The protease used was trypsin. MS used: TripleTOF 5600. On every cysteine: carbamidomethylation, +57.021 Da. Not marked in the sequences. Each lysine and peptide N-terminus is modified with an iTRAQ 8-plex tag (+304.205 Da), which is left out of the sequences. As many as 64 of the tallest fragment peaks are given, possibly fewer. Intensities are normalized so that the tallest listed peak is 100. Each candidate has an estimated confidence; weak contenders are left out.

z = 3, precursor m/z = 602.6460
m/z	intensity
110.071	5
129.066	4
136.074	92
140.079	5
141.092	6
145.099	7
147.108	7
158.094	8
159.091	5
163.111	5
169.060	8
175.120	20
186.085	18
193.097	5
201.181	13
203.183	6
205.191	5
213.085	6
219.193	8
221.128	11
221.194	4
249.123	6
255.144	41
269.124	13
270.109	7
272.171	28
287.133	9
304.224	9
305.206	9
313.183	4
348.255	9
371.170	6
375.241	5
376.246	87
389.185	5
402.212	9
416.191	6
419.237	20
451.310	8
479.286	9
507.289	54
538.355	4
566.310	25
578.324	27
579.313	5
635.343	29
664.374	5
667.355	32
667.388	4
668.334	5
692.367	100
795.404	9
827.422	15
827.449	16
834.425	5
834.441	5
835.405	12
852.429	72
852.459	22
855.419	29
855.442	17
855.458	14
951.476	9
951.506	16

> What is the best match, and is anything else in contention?
AMAGGYVGQTFFPR
How sure: 99%

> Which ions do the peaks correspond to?
692.367 = b(5), 136.074 = Y immonium, 376.246 = b(1), 852.429 = y(7), 507.289 = b(2), 255.144 = y(2)-NH3, 667.355 = y(5), 635.343 = b(4), 272.171 = y(2), 578.324 = b(3), 566.310 = y(4), 419.237 = y(3), 175.120 = y(1), 186.085 = GQ internal, 855.442 = b(6), 951.506 = y(8), 269.124 = GQT-H2O internal, 835.405 = y(7)-NH3, 221.128 = TF-CO internal, 402.212 = y(3)-NH3, 287.133 = GQT internal, 795.404 = y(6), 348.255 = a(1), 479.286 = a(2), 158.094 = y(1)-NH3, 249.123 = TF internal, 834.425 = y(7)-H2O, 664.374 = a(5), 129.066 = AG internal